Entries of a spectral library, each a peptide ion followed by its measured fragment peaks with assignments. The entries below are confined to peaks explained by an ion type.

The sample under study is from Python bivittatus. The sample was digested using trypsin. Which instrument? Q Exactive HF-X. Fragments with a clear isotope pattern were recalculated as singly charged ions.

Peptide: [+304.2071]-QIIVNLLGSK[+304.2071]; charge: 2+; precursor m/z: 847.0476
305.21 23 cleaved tag
405.28 8 a1
433.27 46 b1
451.32 33 y1
518.36 8 a2
538.35 11 y2
546.36 41 b2
595.37 36 y3
631.45 4 a3
659.44 39 b3
708.46 23 y4
758.51 23 b4
821.54 12 y5
872.55 27 b5
935.58 20 y6
985.64 26 b6
1034.65 20 y7
1098.72 15 b7
1147.74 14 y8
1155.74 4 b8
1260.82 9 y9
1693.08 100 precursor
P(correct): 99%

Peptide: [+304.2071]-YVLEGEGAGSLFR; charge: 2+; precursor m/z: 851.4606
112.09 2 R-NH3 immonium
120.08 5 F immonium
136.08 4 Y immonium
158.09 2 y1-NH3
175.12 13 y1
244.09 1 internal GEG
305.16 4 y2-NH3
305.21 9 cleaved tag
322.19 1 y2
418.24 1 y3-NH3
440.28 7 a1
468.28 19 b1
539.35 2 a2
567.35 11 b2
579.33 2 y5
650.36 1 y6
680.43 8 b3
690.35 1 y7-NH3
707.38 13 y7
809.47 8 b4
836.42 1 y8
866.50 3 b5
876.42 1 y9-NH3
893.45 19 y9
995.54 4 b6
1022.49 7 y10
1052.56 4 b7
1123.59 3 b8
1135.57 12 y11
1180.62 1 b9
1234.64 13 y12
1249.64 1 b10-H2O
1267.65 2 b10
1701.91 100 precursor
P(correct): 99%

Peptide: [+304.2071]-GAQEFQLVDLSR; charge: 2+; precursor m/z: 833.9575
112.09 1 R-NH3 immonium
120.08 4 F immonium
158.09 2 y1-NH3
175.12 8 y1
245.12 3 y2-NH3
262.15 2 y2
305.21 2 cleaved tag
328.19 1 internal LVD
357.22 1 y3-H2O
362.24 4 b1
375.23 30 y3
405.28 1 a2
433.27 3 b2
473.23 1 y4-NH3
490.26 4 y4
561.33 4 b3
589.33 2 y5
662.38 1 a4
690.37 9 b4
702.41 2 y6
824.95 2 precursor-H2O^2
830.47 2 y7
837.44 8 b5
965.50 9 b6
977.54 8 y8
1078.58 6 b7
1106.58 3 y9
1177.65 2 b8
1234.64 3 y10
1292.68 7 b9
1305.68 3 y11
1666.91 100 precursor
P(correct): 99%